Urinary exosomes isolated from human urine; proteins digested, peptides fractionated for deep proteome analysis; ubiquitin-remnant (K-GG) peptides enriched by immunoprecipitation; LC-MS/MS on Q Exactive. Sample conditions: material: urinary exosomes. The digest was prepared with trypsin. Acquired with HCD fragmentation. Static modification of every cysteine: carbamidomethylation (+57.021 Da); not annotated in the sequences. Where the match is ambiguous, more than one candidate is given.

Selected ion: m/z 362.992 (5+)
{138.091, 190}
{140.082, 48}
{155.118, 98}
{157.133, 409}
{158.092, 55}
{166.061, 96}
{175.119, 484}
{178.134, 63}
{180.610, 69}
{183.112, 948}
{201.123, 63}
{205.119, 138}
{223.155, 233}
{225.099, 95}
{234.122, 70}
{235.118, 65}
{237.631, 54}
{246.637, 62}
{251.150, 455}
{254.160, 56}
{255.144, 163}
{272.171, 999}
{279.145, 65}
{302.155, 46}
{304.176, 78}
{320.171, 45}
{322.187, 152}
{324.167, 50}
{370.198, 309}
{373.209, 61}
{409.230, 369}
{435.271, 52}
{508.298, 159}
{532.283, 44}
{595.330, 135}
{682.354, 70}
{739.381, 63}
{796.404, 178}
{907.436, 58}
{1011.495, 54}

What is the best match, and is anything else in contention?
1) EVAIHLHSQGGSSVHPR (0.99)

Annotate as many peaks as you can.
158.092 = y1-NH3, 175.119 = y1, 201.123 = a2, 205.119 = y3²⁺, 223.155 = int. IH-CO, 225.099 = int. HS, 235.118 = int. HP, 251.150 = int. IH, 254.160 = y2-H2O, 255.144 = y2-NH3, 272.171 = y2, 322.187 = int. AIH, 324.167 = int. SVH, 370.198 = y7²⁺, 409.230 = y3, 435.271 = int. AIHL, 508.298 = y4, 532.283 = b5-H2O, 595.330 = y5, 739.381 = y7, 796.404 = y8, 907.436 = y9-NH3, 1011.495 = y10

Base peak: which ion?
The identity of the m/z 272.171 peak is y2: the last 2 residues (PR), charge 1+.

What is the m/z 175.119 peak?
The peak at m/z 175.119 is assigned to y1, which represents the last residue (R), charge 1+.

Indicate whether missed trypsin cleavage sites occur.
No.